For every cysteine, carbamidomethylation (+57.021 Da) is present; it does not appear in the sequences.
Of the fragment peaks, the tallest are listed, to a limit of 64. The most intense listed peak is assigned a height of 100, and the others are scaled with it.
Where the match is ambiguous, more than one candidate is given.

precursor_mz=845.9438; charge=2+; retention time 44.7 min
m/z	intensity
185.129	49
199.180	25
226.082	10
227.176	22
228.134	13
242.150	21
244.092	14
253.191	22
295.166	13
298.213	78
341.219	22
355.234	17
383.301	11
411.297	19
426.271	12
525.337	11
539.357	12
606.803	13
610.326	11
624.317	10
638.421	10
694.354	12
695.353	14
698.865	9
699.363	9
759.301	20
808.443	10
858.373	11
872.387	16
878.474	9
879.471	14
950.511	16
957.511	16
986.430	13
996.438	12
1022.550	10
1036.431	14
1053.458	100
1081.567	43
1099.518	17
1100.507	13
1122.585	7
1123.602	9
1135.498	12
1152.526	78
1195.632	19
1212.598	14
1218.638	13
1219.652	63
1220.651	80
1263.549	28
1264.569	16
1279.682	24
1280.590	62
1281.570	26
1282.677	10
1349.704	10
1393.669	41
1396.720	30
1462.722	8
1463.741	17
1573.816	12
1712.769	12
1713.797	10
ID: LAILQVGNRDDSNLY, probability 99%
Modified residues: none | Precursor error: +2.6 ppm | Bonds covered: 9 of 14 | Protein match: C-1-tetrahydrofolate synthase, cytoplasmic (MTHFD1, P11586) | Residues: 38-52 | Organism: Homo sapiens | Neutral mass: 1689.873 Da
Labelled peaks: {"295.166": "y2", "996.438": "y8", "1053.458": "y9", "1152.526": "y10", "1280.590": "y11", "1393.669": "y12", "185.129": "b2", "298.213": "b3", "411.297": "b4", "539.357": "b5", "638.421": "b6", "1195.632": "b11", "1282.677": "b12", "1396.720": "b13", "698.865": "b13^2", "1036.431": "y9-NH3", "1135.498": "y10-NH3", "1263.549": "y11-NH3", "383.301": "a4", "199.180": "IL-CO internal", "227.176": "IL internal", "228.134": "QV internal", "242.150": "LQ internal", "341.219": "LQV internal", "355.234": "ILQ internal", "426.271": "AILQ internal", "699.363": "b13^2 iso1"}

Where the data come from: Organism: Homo sapiens. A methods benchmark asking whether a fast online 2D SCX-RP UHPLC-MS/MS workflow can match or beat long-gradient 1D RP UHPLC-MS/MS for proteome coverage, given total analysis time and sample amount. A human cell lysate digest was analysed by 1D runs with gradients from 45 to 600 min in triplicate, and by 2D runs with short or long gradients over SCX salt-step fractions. Recorded for this sample: run type: fraction series; material: cell lysate tryptic digest; method: 2D SCX-RP UHPLC-MS/MS, short gradients; fraction: SCX 20 mM salt step. Fragmented by HCD.